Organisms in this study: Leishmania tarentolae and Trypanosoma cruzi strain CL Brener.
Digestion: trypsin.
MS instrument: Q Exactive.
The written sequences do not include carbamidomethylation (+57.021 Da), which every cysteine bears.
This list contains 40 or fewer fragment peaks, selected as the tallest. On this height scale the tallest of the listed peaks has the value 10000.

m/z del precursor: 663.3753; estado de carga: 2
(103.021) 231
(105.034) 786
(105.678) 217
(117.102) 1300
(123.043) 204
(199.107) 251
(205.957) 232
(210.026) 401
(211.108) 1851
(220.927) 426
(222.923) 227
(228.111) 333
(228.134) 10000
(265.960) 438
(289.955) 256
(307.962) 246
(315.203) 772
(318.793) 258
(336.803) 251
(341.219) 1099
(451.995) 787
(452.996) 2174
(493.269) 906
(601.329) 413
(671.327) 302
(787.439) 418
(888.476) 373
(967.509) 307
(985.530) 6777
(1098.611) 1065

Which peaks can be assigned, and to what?
315.20 -> y3+, 601.33 -> y6+, 787.44 -> y8+, 888.48 -> y9+, 985.53 -> y10+, 493.27 -> y10++, 1098.61 -> y11+, 228.13 -> b2+, 341.22 -> b3+, 967.51 -> y10-H2O+, 211.11 -> b2-NH3+, 199.11 -> internal-PT

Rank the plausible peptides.
VQIPTSVGTQPAK - 99%

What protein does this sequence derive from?
Uncharacterized protein (Tc00.1047053509769.120, Q4DKU1, Trypanosoma cruzi), residues 291 to 303.

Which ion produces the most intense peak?
At m/z 228.134 the ion is b2+, which denotes the first 2 residues (VQ), charge 1+.

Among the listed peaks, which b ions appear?
b2 and b3.